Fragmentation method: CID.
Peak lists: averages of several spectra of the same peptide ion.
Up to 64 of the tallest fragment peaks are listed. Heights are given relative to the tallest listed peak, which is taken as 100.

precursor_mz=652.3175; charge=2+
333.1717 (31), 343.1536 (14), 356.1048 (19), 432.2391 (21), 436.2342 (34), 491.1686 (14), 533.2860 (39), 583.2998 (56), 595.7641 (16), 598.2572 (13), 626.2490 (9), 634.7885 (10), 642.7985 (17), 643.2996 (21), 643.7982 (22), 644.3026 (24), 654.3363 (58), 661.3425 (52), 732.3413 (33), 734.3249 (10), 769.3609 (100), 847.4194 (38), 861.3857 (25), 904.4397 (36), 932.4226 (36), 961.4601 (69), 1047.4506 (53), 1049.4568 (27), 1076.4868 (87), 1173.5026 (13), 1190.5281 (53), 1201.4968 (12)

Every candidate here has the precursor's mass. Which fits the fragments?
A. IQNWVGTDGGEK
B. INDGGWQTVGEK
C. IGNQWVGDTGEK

The answer is INDGGWQTVGEK, option B. Ion types: b and y; matched: 3 for A, 11 for B and 3 for C.

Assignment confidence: 99%
Matched peaks: {"333.1717": "y(3)+", "432.2391": "y(4)+", "533.2860": "y(5)+", "661.3425": "y(6)+", "847.4194": "y(7)+", "904.4397": "y(8)+", "961.4601": "y(9)+", "1076.4868": "y(10)+", "1190.5281": "y(11)+", "595.7641": "y(11)++", "343.1536": "b(3)+", "1173.5026": "y(11)-NH3+", "626.2490": "b(6)-NH3+", "643.7982": "precursor-NH3++", "644.3026": "precursor-NH3++ 13C"}